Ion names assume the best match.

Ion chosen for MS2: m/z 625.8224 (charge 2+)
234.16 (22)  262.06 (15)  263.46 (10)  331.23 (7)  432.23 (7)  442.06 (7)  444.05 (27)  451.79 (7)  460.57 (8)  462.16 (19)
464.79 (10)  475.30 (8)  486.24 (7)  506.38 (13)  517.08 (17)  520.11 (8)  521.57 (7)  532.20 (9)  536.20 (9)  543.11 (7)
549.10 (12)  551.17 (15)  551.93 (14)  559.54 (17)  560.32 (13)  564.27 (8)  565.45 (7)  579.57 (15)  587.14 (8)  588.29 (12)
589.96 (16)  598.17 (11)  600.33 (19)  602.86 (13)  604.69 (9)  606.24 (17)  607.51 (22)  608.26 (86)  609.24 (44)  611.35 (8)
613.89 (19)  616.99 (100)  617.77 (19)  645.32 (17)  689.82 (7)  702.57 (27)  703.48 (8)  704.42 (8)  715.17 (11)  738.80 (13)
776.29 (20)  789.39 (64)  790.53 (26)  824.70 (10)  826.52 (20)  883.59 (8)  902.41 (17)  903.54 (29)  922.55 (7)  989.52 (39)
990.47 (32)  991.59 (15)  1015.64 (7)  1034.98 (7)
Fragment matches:
- 234.16: a(2)
- 262.06: b(2)
- 331.23: b(3)-H2O
- 451.79: y(10)++
- 462.16: b(4)
- 475.30: y(5)
- 486.24: y(11)-H2O++
- 532.20: b(5)-NH3
- 549.10: b(5)
- 588.29: y(6)
- 606.24: b(6)
- 616.99: precursor-H2O++
- 645.32: y(7)
- 776.29: b(8)
- 789.39: y(9)
- 790.53: y(9) isotope
- 902.41: y(10)
- 989.52: y(11)
Peptide candidates: {"NFSLSGGIADAAK": 0.99}
Mods: none; Molecular formula: C54H87N15O19; Calculated mass: 1249.6303 Da; Mass error: -0.0 ppm; Matched intensity: 37%; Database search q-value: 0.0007; Precursor neutral mass: 1249.630 Da

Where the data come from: Taxon: Ceratopteris richardii. Conditions of this sample: run type: fraction series; material: frond extract; extract: native extract, size exclusion chromatography. Protease: trypsin. Measurements were performed with Orbitrap Fusion as the instrument. Expect fragment mass errors of up to 0.5 m/z.